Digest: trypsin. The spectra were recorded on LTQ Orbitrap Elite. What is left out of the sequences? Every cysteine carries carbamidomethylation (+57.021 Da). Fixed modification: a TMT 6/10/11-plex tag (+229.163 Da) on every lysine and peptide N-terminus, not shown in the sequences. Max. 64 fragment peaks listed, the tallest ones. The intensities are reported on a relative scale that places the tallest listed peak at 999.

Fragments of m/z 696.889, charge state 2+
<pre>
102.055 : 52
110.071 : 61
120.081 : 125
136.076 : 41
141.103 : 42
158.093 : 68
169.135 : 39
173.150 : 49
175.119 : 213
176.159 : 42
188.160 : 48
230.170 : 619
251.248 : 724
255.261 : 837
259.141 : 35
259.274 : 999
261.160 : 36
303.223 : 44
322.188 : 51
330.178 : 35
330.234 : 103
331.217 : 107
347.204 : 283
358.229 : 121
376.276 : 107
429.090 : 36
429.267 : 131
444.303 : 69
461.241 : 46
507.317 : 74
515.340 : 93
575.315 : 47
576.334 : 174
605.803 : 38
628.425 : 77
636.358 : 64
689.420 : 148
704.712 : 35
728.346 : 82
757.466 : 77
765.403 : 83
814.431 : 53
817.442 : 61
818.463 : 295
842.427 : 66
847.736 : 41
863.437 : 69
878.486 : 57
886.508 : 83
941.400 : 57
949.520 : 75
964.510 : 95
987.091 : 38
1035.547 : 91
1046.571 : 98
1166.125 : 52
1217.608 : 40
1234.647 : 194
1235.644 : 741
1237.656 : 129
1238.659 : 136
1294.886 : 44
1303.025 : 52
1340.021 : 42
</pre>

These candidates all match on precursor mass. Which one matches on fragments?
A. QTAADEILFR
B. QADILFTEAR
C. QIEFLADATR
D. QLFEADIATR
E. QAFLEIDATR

E; QAFLEIDATR. Match counts for b and y ions: 4 for A, 5 for B, 5 for C, 7 for D and 12 for E.

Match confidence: 99%
What each peak is: 102.055 [E immonium], 120.081 [F immonium], 158.093 [y1-NH3], 175.119 [y1], 230.170 [whole tag], 259.141 [y2-NH3], 330.178 [y3-NH3], 330.234 [a1], 347.204 [y3], 358.229 [b1], 429.267 [b2], 461.241 [AFLE internal], 575.315 [y5], 576.334 [b3], 689.420 [b4], 817.442 [y7], 818.463 [b5], 964.510 [y8], 1035.547 [y9], 1046.571 [b7]